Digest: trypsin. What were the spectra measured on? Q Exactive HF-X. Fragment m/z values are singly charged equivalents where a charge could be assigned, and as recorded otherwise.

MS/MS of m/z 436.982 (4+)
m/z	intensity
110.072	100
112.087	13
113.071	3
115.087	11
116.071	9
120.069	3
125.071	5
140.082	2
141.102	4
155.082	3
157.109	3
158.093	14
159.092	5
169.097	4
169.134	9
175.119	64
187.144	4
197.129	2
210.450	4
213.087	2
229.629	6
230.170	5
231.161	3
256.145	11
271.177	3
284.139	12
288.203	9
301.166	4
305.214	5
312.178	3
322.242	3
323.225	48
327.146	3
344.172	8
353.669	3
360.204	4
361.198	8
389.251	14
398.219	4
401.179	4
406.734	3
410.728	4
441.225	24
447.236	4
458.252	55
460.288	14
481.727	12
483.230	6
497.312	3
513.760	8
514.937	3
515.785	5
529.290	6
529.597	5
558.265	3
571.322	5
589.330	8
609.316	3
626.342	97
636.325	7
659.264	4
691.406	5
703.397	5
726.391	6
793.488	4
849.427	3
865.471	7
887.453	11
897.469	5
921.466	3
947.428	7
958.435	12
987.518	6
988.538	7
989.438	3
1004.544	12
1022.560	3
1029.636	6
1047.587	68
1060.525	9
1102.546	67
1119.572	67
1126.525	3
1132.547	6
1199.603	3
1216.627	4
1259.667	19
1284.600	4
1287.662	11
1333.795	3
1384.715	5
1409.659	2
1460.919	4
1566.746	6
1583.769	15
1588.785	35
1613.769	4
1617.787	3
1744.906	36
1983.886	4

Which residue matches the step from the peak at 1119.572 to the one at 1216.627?
A residue mass of 97.053, that of proline (P), matches the observed gap of 97.055.

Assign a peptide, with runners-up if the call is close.
1. [TMTpro]-REEERDPAPWR [99%]

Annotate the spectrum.
R-NH3 immonium (112.087), int(PA-CO) (141.102), y1-H2O (157.109), y1-NH3 (158.093), W immonium (159.092), int(PA) (169.097), y1 (175.119), int(DP) (213.087), y3^2+ (229.629), b1^2+ (231.161), int(PW-CO) (256.145), int(PW) (284.139), whole tag (305.214), y2-NH3 (344.172), b3^2+ (360.204), y2 (361.198), int(ERD) (401.179), y3-NH3 (441.225), y3 (458.252), y8^2+ (513.760), y4 (529.290), y5-NH3 (609.316), y5 (626.342), a3 (691.406), y7 (897.469), b5-NH3 (987.518), b5 (1004.544), b6-NH3 (1102.546), b6 (1119.572), b7-NH3 (1199.603), b7 (1216.627), a8 (1259.667), y10 (1284.600), b8 (1287.662), b9 (1384.715), precursor (1744.906)

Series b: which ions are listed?
b1, b3, b5, b6, b7, b8 and b9.

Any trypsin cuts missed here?
n = 2; after R1 and R5.

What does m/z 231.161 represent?
The signal at m/z 231.161 is annotated b1^2+: the first residue (R), charge 2+.